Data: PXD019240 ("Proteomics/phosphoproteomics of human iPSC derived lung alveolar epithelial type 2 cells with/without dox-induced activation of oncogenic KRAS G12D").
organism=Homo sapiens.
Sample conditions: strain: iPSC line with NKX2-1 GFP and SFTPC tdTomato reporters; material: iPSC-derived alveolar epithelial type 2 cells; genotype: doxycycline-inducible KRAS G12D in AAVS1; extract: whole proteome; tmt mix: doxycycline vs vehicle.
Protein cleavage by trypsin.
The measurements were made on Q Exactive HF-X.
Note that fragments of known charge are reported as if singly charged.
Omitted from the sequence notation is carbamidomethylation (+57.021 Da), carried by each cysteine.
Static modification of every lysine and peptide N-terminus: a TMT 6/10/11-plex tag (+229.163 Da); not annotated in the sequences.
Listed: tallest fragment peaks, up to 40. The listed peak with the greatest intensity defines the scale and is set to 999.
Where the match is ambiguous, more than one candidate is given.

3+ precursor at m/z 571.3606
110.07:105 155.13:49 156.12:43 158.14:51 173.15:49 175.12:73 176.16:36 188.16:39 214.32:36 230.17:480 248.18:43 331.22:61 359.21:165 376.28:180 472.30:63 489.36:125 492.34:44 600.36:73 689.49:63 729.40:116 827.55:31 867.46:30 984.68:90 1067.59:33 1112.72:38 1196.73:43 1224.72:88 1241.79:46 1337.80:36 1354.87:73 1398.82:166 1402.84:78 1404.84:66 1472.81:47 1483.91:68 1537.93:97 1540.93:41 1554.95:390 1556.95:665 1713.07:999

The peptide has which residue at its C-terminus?
Lysine, i.e. K.

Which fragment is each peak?
  376.28 y(1)+ +K
  489.36 y(2)+ +I
  492.34 y(4)++ +HK
  1112.72 y(5)+ +E
  359.21 b(1)+ +E
  472.30 b(2)+ +I
  600.36 b(3)+ +Q
  729.40 b(4)+ +E
  331.22 a(1)+
  110.07 imm H
  230.17 whole tag

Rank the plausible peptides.
1. EIQEHKIK, 0.99

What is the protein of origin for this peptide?
Septin-7 (SEPTIN7, Q16181), residues 214 to 221.

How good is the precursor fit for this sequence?
The theoretical value, m/z 571.3606, yields a relative error of -0.1 ppm.

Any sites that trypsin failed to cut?
The missed-cleavage count is 1, with no cut after K6.